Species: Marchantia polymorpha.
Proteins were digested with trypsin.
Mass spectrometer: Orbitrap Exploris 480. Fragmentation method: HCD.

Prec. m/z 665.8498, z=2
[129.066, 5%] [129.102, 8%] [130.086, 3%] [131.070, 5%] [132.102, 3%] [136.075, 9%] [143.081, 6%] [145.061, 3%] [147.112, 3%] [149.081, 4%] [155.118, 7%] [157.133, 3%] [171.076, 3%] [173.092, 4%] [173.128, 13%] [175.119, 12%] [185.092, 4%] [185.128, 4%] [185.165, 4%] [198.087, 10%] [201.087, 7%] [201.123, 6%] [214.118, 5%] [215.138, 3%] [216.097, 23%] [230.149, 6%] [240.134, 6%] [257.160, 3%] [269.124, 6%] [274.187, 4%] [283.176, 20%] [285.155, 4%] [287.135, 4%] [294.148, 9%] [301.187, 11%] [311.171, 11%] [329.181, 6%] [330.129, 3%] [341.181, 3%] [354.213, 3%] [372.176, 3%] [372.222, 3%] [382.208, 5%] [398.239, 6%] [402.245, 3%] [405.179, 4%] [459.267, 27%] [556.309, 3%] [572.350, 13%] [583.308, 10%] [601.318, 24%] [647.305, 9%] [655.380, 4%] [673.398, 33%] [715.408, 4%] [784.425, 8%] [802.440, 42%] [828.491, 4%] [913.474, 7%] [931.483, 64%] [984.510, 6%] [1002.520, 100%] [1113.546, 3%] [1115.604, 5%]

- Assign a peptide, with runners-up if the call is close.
  1. AGSIAEETIGQVR (0.99)

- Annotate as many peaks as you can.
  b2 129.066
internal GS 145.061
internal IA-CO 157.133
internal AE-CO 173.092
internal SI-CO 173.128
y1 175.119
internal IA 185.128
b3-H2O 198.087
internal AE 201.087
internal SI 201.123
internal TI 215.138
b3 216.097
y2-NH3 257.160
y2 274.187
internal GQV 285.155
a4 301.187
b4-H2O 311.171
b4 329.181
internal AEE 330.129
b5-H2O 382.208
internal IGQV 398.239
y3 402.245
y4 459.267
y5 572.350
y6 673.398
y7-H2O 784.425
y7 802.440
y8-H2O 913.474
y8 931.483
y9-H2O 984.510
y9 1002.520
y10 1115.604

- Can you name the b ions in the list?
  b2, b3 and b4.

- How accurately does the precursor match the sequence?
  The calculated m/z equals 665.8517; accordingly, the error equals -2.9 ppm.

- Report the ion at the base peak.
  m/z 1002.520 = y9; the last 9 residues (AEETIGQVR), charge 1+.

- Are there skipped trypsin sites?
  There are none.